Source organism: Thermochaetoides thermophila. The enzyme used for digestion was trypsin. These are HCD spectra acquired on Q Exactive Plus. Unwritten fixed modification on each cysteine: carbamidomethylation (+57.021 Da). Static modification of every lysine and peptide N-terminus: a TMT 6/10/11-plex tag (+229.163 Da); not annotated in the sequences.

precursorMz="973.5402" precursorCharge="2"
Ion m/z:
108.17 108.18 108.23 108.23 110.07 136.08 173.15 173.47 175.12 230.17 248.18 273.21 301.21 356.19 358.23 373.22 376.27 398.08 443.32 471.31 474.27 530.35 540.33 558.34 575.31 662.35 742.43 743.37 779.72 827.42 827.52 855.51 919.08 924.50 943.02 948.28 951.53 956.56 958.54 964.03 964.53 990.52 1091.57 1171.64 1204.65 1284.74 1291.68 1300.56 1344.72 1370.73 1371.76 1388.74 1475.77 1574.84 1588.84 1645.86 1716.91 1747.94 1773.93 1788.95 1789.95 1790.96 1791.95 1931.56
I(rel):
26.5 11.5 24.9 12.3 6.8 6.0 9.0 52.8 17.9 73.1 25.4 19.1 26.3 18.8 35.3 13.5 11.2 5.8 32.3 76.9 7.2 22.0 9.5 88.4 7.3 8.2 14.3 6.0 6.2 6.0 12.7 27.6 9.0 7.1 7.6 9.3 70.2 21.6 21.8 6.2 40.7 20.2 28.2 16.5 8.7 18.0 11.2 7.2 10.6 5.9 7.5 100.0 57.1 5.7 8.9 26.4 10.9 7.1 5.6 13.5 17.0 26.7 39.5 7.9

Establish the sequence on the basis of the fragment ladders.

The precursor ion at m/z 973.5402 carries charge 2+, so its neutral mass is 1945.066 Da.

y ladder, read from the C-terminal end, beginning with water plus a proton (19.018):
y1 175.12: +156.10 = R
y3 373.22: +198.10 = a gap that may be P + T (this step gives no order)
y4 474.27: +101.05 = T
y5 575.31: +101.04 = T
y6 662.35: +87.04 = S
y? 990.52: +328.17 = an unread stretch
y? 1091.57: +101.05 = T
y? 1204.65: +113.08 = L/I
y? 1291.68: +87.03 = S
y? 1388.74: +97.06 = P
y? 1475.77: +87.03 = S
y? 1588.84: +113.07 = L/I
y? 1645.86: +57.02 = G
Subtract the last y ion from the whole peptide (MH+): 300.21 = A with the terminal +229.16

For the b series, read from the N-terminus and start from a proton (1.007):
b1 301.21: +300.20 = A with the terminal +229.16
b2 358.23: +57.02 = G
b3 471.31: +113.08 = L/I
b4 558.34: +87.03 = S
b6 742.43: +184.09 = a gap that may be P + S (this step gives no order)
b7 855.51: +113.08 = L/I
b8 956.56: +101.05 = T
b10 1171.64: +215.08 = a gap that may be N + T, or Q + S (this step gives no order)
b11 1284.74: +113.10 = L/I
b12 1371.76: +87.02 = S

Putting the steps together: AGLSPSLT[215.08 Da]LSTT[198.10 Da]R. This is not a full sequence. L stands for leucine or isoleucine, which have the same mass.

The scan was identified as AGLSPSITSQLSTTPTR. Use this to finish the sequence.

215.08: SQ, 215.091 by calculation
198.10: PT, 198.100 by calculation
Its calculated mass is 1945.068 Da, and the precursor gives 1945.066.

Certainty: 99%
Fragment assignments: 175.12 is y1, 230.17 is whole tag, 273.21 is a1, 301.21 is b1, 356.19 is y3-NH3, 358.23 is b2, 373.22 is y3, 443.32 is a3, 471.31 is b3, 474.27 is y4, 530.35 is a4, 540.33 is b4-H2O, 558.34 is b4, 575.31 is y5, 662.35 is y6, 742.43 is b6, 827.52 is a7, 855.51 is b7, 956.56 is b8, 964.53 is precursor-H2O^2+, 990.52 is y9, 1091.57 is y10, 1171.64 is b10, 1204.65 is y11, 1284.74 is b11, 1291.68 is y12, 1370.73 is y13-H2O, 1371.76 is b12, 1388.74 is y13, 1475.77 is y14, 1588.84 is y15, 1645.86 is y16